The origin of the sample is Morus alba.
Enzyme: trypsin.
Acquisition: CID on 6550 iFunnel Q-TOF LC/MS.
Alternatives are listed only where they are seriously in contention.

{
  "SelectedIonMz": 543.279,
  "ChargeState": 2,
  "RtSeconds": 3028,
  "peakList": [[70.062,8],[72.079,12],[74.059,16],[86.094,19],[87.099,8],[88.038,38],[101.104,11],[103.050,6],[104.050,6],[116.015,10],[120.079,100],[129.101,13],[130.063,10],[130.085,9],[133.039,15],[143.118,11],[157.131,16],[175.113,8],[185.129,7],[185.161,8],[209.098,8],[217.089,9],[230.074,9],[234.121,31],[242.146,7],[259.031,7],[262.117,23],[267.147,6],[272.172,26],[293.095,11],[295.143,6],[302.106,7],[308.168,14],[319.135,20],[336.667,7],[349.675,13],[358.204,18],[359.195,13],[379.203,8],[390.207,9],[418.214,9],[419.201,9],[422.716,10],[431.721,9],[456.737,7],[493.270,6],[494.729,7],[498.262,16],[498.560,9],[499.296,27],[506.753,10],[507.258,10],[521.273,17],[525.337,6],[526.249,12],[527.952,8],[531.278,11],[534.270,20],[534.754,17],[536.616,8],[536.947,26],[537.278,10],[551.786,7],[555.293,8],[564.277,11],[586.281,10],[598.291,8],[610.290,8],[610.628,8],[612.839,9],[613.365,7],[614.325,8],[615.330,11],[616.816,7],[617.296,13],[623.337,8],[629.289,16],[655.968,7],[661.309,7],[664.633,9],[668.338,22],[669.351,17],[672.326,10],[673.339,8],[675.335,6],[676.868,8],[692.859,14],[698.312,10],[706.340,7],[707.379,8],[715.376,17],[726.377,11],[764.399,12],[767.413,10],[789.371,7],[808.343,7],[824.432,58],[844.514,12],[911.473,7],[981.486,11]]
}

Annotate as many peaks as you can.
70.06 imm. P; 72.08 imm. V; 120.08 imm. F; 129.10 y1-H2O; 130.09 y1-NH3; 234.12 a2; 262.12 b2; 319.14 b3; 358.20 y3; 418.21 b4; 507.26 int. VFYP; 521.27 y4; 534.27 p-H2O^2; 534.75 p-NH3^2; 668.34 y5; 767.41 y6; 824.43 y7

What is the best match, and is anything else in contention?
NFGVFYPNK, probability 90%

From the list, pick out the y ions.
y3, y4, y5, y6 and y7.

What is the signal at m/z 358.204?
Peak m/z 358.204 -> y3: the last 3 residues (PNK), charge 1+.

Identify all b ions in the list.
b2, b3 and b4.